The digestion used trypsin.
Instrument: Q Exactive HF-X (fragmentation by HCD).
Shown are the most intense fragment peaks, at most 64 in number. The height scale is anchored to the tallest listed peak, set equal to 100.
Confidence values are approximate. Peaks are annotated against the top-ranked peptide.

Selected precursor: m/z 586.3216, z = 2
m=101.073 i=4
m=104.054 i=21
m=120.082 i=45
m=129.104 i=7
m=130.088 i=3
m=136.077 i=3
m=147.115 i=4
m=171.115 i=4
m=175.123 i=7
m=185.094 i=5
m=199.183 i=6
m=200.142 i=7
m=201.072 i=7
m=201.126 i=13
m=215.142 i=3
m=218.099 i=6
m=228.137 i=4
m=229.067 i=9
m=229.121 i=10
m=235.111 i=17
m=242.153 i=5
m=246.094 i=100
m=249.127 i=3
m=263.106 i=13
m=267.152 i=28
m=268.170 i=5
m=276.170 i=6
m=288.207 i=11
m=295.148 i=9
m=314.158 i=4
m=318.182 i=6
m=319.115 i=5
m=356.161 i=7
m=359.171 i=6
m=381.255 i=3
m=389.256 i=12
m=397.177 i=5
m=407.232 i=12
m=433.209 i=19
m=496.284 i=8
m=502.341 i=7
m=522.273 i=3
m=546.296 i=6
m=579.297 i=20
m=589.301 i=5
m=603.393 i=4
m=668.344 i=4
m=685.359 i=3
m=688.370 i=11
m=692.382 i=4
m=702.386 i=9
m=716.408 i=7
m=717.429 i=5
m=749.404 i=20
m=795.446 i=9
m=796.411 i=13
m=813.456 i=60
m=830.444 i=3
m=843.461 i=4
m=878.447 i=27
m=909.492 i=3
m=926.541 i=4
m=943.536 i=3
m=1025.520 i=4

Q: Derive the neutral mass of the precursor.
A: 1170.629 Da. Working: subtract the proton mass 1.00728 from the m/z, then multiply by 2.

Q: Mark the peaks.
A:
147.115 → y(1) +K
318.182 → y(3) +GN
433.209 → y(4) +N(deam)
546.296 → y(5) +L
716.408 → y(7) +GL
813.456 → y(8) +P
407.232 → y(8)++
926.541 → y(9) +I
246.094 → b(2) +MN
1025.520 → b(10)
129.104 → y(1)-H2O
130.088 → y(1)-NH3
229.067 → b(2)-NH3
218.099 → a(2)
268.170 → internal IPG
381.255 → internal IPGL
496.284 → internal PGLLN(deam)
104.054 → imm(M)

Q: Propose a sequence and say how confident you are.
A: MNIPGLLN(deam)GNK - 98%

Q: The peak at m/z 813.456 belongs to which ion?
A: Peak m/z 813.456 -> y(8): the last 8 residues (PGLLNGNK), charge 1+.

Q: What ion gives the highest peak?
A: m/z 246.094: b(2), the first 2 residues (MN), charge 1+.

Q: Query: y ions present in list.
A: y1, y3, y4, y5, y7, y8 and y9.